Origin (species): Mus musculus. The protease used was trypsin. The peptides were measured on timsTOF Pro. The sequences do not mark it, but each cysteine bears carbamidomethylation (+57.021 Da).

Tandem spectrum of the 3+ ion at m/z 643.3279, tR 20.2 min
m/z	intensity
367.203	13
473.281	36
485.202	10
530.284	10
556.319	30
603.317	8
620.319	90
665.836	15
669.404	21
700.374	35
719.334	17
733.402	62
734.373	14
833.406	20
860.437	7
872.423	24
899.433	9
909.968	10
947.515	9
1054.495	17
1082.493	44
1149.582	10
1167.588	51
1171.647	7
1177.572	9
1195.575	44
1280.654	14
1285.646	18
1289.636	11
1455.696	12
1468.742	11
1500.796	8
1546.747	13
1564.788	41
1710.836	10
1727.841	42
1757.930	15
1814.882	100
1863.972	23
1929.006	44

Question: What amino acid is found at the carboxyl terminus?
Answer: The residue is arginine (R).

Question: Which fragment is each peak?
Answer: 367.203 (y6++); 473.281 (y4+); 485.202 (PGTDN internal); 556.319 (y5-CH4SO+); 620.319 (y5+); 665.836 (y12++); 669.404 (y6-CH4SO+); 719.334 (b13-H2O++); 733.402 (y6+); 734.373 (y13++); 833.406 (b15-NH3++); 899.433 (y16-NH3++); 1054.495 (a10+); 1082.493 (b10+); 1177.572 (b11-H2O+); 1195.575 (b11+); 1455.696 (b13+); 1500.796 (y14-CH4SO+); 1564.788 (y14+); 1710.836 (y15-NH3+); 1727.841 (y15+); 1814.882 (y16+)

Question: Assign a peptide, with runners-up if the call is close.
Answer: {"LSYPHPGTDNLLM[+15.9949]LNAR": "99%"}

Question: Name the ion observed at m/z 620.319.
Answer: The annotation at m/z 620.319 is y5+, which stands for the last 5 residues (MLNAR), charge 1+.

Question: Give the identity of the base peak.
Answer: That's y16+ at m/z 1814.882, in other words the last 16 residues (SYPHPGTDNLLMLNAR), charge 1+.